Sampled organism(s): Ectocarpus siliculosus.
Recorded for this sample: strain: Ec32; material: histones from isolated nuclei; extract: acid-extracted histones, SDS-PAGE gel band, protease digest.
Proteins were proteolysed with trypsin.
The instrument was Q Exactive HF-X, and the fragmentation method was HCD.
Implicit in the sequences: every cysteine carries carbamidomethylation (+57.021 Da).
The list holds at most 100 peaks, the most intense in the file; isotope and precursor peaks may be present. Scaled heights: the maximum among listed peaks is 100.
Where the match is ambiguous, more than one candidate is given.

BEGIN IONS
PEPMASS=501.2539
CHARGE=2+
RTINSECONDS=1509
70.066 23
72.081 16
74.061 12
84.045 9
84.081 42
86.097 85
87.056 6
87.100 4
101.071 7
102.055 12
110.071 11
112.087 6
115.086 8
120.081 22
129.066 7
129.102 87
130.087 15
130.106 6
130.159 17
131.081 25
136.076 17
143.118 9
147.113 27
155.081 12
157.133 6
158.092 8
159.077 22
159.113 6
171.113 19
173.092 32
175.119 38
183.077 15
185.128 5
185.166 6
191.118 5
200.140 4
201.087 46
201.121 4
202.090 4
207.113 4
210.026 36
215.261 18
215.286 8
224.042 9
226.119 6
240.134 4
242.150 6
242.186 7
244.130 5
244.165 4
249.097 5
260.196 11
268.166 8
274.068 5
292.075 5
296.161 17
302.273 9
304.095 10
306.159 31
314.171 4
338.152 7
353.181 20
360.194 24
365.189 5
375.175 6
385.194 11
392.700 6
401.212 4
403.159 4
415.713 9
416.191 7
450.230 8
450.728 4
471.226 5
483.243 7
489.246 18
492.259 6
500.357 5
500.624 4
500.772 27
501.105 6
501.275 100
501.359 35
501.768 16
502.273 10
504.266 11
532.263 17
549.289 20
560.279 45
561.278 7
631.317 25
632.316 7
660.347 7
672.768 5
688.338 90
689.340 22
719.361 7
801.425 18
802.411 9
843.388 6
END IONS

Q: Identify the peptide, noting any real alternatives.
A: EALGAAENAR (prob. 99%)

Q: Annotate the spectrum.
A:
175.119	y(1)+ +R
360.194	y(3)+ +NA
489.246	y(4)+ +E
560.279	y(5)+ +A
631.317	y(6)+ +A
688.338	y(7)+ +G
801.425	y(8)+ +L
401.212	y(8)++
201.087	b(2)+ +EA
314.171	b(3)+ +L
158.092	y(1)-NH3+
471.226	y(4)-H2O+
392.700	y(8)-NH3++
183.077	b(2)-H2O+
296.161	b(3)-H2O+
353.181	b(4)-H2O+
102.055	a(1)+
173.092	a(2)+
242.150	int. ALG
84.045	imm. E-H2O
86.097	imm. L/I
87.056	imm. N
112.087	imm. R-NH3
87.100	imm. L/I isotope
202.090	b(2)+ isotope
561.278	y(5)+ isotope
632.316	y(6)+ isotope
689.340	y(7)+ isotope